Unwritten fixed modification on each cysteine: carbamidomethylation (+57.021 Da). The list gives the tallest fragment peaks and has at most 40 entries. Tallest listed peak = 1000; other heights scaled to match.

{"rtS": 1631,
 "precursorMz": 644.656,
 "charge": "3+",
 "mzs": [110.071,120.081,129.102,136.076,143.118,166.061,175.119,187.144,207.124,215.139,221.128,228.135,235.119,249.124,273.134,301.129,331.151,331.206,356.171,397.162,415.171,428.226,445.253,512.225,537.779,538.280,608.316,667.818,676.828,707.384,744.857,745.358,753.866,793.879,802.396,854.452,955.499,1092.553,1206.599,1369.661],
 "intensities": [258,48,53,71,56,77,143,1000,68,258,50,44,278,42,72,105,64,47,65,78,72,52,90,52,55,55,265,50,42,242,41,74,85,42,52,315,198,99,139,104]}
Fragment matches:
- 175.12: y1+ +R
- 331.21: y3+ +GV
- 445.25: y4+ +N
- 608.32: y5+ +Y
- 707.38: y6+ +V
- 854.45: y7+ +F
- 955.50: y8+ +T
- 1092.55: y9+ +H
- 1206.60: y10+ +N
- 1369.66: y11+ +Y
- 753.87: y12++ +H
- 802.40: y13++ +P
- 215.14: b2+ +TL
- 428.23: y4-NH3+
- 537.78: y9-H2O++
- 676.83: y11-NH3++
- 744.86: y12-H2O++
- 745.36: y12-NH3++
- 793.88: y13-NH3++
- 187.14: a2+
- 207.12: internal-PH-CO
- 221.13: internal-TF-CO
- 228.14: internal-LN
- 235.12: internal-PH
- 249.12: internal-TF
- 273.13: internal-HY-CO
- 301.13: internal-HY
- 415.17: internal-HYN
- 512.23: internal-NPHY
- 110.07: H immonium
- 120.08: F immonium
- 136.08: Y immonium
- 538.28: y9-H2O++ isotope
Peptide call: TLNPHYNHTFVYNGVR
Confidence in the match: 99%
Molecular formula: C88H126N26O24; Bonds covered: 13 of 15; Stretches of unproven order: T1-L2, G14-V15

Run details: The sample: run type: standard. These are HCD spectra. Source: synthetic peptides.